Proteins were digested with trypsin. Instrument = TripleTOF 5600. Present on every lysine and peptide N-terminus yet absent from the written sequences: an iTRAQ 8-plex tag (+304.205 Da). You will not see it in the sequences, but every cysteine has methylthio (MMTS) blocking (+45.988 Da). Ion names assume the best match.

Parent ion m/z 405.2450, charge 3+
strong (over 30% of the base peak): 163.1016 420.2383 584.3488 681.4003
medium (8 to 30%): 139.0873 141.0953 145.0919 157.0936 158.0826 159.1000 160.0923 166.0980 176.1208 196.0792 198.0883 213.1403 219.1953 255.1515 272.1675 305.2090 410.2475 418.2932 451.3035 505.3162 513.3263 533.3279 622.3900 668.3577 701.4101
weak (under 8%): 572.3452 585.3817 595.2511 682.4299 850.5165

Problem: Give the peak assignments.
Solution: 420.2383 b1 | 584.3488 y5 | 681.4003 y6 | 272.1675 y2 | 305.2090 intact tag | 701.4101 b4

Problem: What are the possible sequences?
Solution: DLPAIQPR [almost certain, 99%]

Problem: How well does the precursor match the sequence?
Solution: Referenced to the computed m/z of 405.2451, the error is -0.1 ppm.

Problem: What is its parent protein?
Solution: Pyridoxal phosphate homeostasis protein (PLPBP, O94903), residues 34 to 41.